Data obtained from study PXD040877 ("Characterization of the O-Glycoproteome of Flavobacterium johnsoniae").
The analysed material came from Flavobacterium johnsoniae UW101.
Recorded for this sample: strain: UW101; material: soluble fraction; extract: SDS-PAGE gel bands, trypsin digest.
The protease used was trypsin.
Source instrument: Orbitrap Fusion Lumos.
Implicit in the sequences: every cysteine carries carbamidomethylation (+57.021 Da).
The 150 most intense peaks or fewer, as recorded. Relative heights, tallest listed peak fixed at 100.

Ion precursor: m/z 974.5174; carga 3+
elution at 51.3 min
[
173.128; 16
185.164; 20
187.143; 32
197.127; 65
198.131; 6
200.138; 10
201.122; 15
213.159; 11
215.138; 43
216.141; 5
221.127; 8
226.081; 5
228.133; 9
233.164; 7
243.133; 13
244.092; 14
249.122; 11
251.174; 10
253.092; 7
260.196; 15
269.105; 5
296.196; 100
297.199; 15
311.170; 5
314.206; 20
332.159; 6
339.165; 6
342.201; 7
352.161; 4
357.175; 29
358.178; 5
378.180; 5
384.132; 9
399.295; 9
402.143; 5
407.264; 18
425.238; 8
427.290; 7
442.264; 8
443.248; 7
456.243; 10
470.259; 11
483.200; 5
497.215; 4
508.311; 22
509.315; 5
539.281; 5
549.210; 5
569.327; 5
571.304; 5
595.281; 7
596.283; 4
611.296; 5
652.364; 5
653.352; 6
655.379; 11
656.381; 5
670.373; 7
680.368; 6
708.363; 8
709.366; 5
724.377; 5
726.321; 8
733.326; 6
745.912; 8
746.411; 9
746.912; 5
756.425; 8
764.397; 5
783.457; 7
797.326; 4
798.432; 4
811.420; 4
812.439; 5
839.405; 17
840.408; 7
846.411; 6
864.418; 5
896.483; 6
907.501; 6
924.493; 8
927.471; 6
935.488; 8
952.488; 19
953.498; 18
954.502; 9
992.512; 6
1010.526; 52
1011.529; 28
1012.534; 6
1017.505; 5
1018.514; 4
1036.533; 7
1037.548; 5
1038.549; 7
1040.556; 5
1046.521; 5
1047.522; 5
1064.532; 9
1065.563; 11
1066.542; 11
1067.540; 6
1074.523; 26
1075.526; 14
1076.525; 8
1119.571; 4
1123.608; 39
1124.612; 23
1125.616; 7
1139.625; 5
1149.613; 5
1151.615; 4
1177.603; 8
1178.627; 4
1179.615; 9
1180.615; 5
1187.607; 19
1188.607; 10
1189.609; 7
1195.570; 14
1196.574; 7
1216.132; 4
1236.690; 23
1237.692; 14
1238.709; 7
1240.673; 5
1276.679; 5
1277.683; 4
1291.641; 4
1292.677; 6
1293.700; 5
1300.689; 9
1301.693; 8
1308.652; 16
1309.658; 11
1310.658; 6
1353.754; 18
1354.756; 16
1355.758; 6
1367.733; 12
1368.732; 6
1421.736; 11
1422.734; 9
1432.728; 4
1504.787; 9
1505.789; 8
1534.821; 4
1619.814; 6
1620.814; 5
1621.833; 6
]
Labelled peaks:
a_2	187.143
b_2-H2O	197.127
b_2-H2O M+1	198.131
b_2	215.138
b_2 M+1	216.141
IGG internal	228.133
y_2	260.196
b_3-H2O	296.196
b_3-H2O M+1	297.199
b_3	314.206
IEN-H2O internal	339.165
VIE internal	342.201
VDH internal	352.161
IEN internal	357.175
IEN internal M+1	358.178
DHM internal	384.132
a_4	399.295
y_3	407.264
b_4	427.290
TVIE internal	443.248
VIEN internal	456.243
IENI internal	470.259
VDHM internal	483.200
DHMI internal	497.215
y_4	508.311
y_4 M+1	509.315
b_6-H2O	652.364
b_6-NH3	653.352
y_5	655.379
y_5 M+1	656.381
b_6	670.373
b_13^2	745.912
b_13^2 M+1	746.411
b_13^2 M+2	746.912
y_6	756.425
b_7	783.457
y_8-CH4SO	896.483
y_9-CH4SO	953.498
y_9-CH4SO M+1	954.502
y_10-CH4SO	1010.526
y_10-CH4SO M+1	1011.529
y_10-CH4SO M+2	1012.534
y_9	1017.505
y_9 M+1	1018.514
y_10	1074.523
y_10 M+1	1075.526
y_10 M+2	1076.525
y_11-CH4SO	1123.608
y_11-CH4SO M+1	1124.612
y_11-CH4SO M+2	1125.616
y_11	1187.607
y_11 M+1	1188.607
y_11 M+2	1189.609
y_12-CH4SO	1236.690
y_12-CH4SO M+1	1237.692
y_12	1300.689
y_12 M+1	1301.693
b_12	1353.754
b_12 M+1	1354.756
b_12 M+2	1355.758
y_13-CH4SO	1367.733
y_13-CH4SO M+1	1368.732
y_14-CH4SO	1504.787
y_14-CH4SO M+1	1505.789
y_15-CH4SO	1619.814
y_15-CH4SO M+1	1620.814
ID: ITVIENILDKVDHMIIGGGM(ox)TFTFIK, 99%
PTMs: oxidation on M20
Theoretical neutral mass: 2920.5442 Da
Intensity explained: 61%
Bond coverage: 16 of 25
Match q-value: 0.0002
Taxon: Flavobacterium johnsoniae
Observed mass: 2920.530 Da
Residues whose order the peaks leave open: I1-T2, E5-N6, L8-D12, G18-M20, I25-K26